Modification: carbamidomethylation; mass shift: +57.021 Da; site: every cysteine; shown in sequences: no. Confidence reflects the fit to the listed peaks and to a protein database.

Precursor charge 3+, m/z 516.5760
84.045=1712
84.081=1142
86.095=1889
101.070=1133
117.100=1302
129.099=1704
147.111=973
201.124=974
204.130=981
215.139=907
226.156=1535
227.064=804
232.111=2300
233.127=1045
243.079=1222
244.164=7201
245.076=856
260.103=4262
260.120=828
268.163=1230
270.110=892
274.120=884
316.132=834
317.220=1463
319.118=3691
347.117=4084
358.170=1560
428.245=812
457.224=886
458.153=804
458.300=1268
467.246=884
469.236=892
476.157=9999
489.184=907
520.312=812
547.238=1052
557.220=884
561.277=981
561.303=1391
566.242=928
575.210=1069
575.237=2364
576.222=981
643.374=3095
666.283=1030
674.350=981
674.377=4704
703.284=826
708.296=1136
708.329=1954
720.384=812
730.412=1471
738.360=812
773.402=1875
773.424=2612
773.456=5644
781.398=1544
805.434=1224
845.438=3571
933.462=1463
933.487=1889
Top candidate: CWEVQDSGQTIPK (99%)
Formula: C66H102N18O23S
Precursor mass error: -1.6 ppm
Explained intensity: 43%
Cleavages seen: 9 of 12
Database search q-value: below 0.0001
Protein match: mRNA export factor RAE1 (RAE1, P78406)
Neutral mass: 1546.706 Da
Assigned peaks: y1 at 147.11; y2 at 244.16; y4 at 458.30; y6 at 643.37; y7 at 730.41; y8 at 845.44; b2 at 347.12; b3 at 476.16; b4 at 575.24; b5 at 703.28; y2-H2O at 226.16; b3-H2O at 458.15; b4-H2O at 557.22; a2 at 319.12; Imm-E-H2O at 84.05; Imm-K-NH3 at 84.08; Imm-L/I at 86.10; Imm-Q at 101.07

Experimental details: In terms of species, the sample is from Homo sapiens. Shotgun proteome profiling of a human induced pluripotent stem cell line using a long monolithic silica C18 column without prefractionation. Replicate injections were measured to build a protein database; no experimental comparison is designed. Conditions of this sample: material: induced pluripotent stem cells; strain: 32R1-P32. Protease used: trypsin. Mass spectrometer used: TripleTOF 5600.